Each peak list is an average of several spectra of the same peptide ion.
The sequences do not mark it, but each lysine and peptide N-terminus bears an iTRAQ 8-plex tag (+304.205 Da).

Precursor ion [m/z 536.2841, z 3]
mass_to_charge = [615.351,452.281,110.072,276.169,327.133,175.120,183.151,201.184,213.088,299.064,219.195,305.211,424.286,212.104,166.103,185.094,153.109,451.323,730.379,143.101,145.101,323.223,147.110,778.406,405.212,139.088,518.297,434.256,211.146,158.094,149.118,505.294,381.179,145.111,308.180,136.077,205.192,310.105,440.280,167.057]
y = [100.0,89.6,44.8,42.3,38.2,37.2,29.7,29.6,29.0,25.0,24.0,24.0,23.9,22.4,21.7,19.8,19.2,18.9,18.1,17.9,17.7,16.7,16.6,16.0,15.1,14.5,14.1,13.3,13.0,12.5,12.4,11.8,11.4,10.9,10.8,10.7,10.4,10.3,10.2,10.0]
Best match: FPNDVDPIETR, probability 99%
Modified residues: only the fixed ones | Calculated mass: 1605.8305 Da | Share of listed intensity explained: 60% | Bond coverage: 8 of 10
Matched peaks:
158.094  y1-NH3
175.120  y1
183.151  internal-PI-CO
185.094  internal-DP-CO
211.146  internal-PI
212.104  internal-PN
213.088  internal-DP
276.169  y2
305.211  intact tag
308.180  y5²⁺
327.133  internal-PND
405.212  y3
424.286  a1
452.281  b1
518.297  y4
615.351  y5
730.379  y6
778.406  b4

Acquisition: The sample comes from Escherichia coli. The fragmentation method was HCD.